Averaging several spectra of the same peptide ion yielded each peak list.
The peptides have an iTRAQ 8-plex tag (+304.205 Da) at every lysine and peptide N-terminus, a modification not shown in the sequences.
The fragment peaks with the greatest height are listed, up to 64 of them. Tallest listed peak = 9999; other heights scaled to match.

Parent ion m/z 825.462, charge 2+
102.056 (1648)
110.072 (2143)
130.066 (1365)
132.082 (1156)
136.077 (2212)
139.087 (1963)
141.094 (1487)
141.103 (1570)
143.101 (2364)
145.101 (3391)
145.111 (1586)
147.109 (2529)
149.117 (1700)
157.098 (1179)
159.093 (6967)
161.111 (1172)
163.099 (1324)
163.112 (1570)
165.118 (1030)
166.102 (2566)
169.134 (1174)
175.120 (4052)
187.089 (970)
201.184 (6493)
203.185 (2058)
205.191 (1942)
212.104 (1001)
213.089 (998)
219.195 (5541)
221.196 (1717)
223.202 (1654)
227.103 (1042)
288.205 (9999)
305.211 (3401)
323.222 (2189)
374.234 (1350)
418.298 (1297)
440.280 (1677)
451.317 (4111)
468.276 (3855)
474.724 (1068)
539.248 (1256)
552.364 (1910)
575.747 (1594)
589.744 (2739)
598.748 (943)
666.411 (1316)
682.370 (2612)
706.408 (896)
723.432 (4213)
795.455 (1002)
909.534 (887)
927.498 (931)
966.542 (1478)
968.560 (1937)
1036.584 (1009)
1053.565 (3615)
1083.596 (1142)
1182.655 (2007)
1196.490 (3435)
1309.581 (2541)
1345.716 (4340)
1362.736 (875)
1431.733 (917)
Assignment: YVDILQNPDIR (very high)
Modifications: only the fixed ones
Elemental formula: C67[13C]7H120N19[15N]O22
Intensity explained: 28%
Source protein: Glutaredoxin 4 (grxD, P0AC69)
Fragment matches: y1 = 175.12 | y2 = 288.21 | y8 = 968.56 | y9 = 1083.60 | y10 = 1182.66 | b1 = 468.28 | b3 = 682.37 | b4 = 795.46 | b6 = 1036.58 | b9 = 1362.74 | b9-NH3 = 1345.72 | a1 = 440.28 | Imm-Y = 136.08 | tag ion = 305.21

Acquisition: Origin (species): Escherichia coli. These are HCD spectra.